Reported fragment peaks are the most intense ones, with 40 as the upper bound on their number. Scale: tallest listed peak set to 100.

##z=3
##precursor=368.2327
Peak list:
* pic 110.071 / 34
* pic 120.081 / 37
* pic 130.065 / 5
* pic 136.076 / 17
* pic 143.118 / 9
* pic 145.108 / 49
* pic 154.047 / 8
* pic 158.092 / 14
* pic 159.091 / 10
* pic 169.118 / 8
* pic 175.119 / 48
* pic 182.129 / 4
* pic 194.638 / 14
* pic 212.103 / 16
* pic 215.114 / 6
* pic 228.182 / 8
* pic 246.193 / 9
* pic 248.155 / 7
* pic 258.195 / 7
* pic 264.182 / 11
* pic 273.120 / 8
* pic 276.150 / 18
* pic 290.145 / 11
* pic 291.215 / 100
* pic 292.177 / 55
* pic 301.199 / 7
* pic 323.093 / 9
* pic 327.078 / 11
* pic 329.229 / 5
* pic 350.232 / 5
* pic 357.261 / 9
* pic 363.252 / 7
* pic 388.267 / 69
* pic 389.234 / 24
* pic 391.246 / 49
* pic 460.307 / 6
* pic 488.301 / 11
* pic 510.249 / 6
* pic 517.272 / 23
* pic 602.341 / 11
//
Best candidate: (itraq4)-FVPNLPK(itraq4) (prob. 98%)
Elemental formula: C48[13C]6H87N11[15N]2O11 | Calculated monoisotopic mass: 1101.6790 Da | Mass error: -2.5 ppm | Bond coverage: 6 of 6 | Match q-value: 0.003 | Order not shown by the fragments: none
Fragment matches: {"immonium F": 120.08, "cleaved tag": 145.11, "y2++": 194.64, "PN internal": 212.10, "a1": 264.18, "y1": 291.22, "b1": 292.18, "a2": 363.25, "y2": 388.27, "b2": 391.25, "a3": 460.31, "b3": 488.30, "b4": 602.34}

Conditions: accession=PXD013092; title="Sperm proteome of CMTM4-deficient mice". Organism: Mus musculus. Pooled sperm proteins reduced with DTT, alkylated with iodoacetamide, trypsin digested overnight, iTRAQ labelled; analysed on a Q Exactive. Enzyme: trypsin. The mass spectrometer was Q Exactive.